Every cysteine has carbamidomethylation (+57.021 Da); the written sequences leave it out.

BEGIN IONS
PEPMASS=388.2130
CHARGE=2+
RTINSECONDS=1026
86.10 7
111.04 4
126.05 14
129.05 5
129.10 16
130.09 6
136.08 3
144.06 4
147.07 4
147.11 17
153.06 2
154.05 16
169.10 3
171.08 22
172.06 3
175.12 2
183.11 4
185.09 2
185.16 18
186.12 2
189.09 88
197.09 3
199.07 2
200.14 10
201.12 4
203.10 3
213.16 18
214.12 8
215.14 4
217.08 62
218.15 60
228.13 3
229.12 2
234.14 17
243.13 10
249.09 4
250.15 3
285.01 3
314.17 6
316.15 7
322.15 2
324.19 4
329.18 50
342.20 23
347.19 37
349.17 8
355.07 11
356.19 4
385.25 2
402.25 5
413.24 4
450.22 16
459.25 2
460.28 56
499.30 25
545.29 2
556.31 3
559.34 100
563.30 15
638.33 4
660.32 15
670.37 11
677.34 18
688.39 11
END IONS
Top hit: SEVIEAK, probability 0.99
Mods: none
Formula: C33H58N8O13
Calculated monoisotopic mass: 774.4123 Da
Precursor mass error: -1.1 ppm
Bond coverage: 6 of 6
Protein match: Pipsqueak, isoform O (psq, A0A6M3Q7H0)
Protein positions: 519-525
Organism: Drosophila melanogaster
Neutral mass: 774.411 Da
Residues the ladder does not order: none
Interpreted peaks: 86.10 = imm. L/I | 129.10 = y1-H2O | 130.09 = y1-NH3 | 147.11 = y1 | 185.16 = int. VI-CO | 189.09 = a2 | 199.07 = b2-H2O | 200.14 = y2-H2O | 201.12 = y2-NH3 | 213.16 = int. VI | 215.14 = int. IE-CO | 217.08 = b2 | 218.15 = y2 | 229.12 = int. EV | 243.13 = int. IE | 314.17 = int. IEA | 316.15 = b3 | 324.19 = int. EVI-H2O | 329.18 = y3-H2O | 342.20 = int. EVI | 347.19 = y3 | 413.24 = int. VIEA | 460.28 = y4 | 559.34 = y5 | 670.37 = y6-H2O | 688.39 = y6

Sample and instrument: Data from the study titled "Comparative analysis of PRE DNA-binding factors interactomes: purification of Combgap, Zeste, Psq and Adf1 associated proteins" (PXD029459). Species of origin: Drosophila melanogaster. Experimental condition: strain: S2 cells; material: nuclear extract; extract: immunoprecipitation eluate. Peptides were generated by digestion with trypsin. Instrument of acquisition: Orbitrap Fusion Lumos.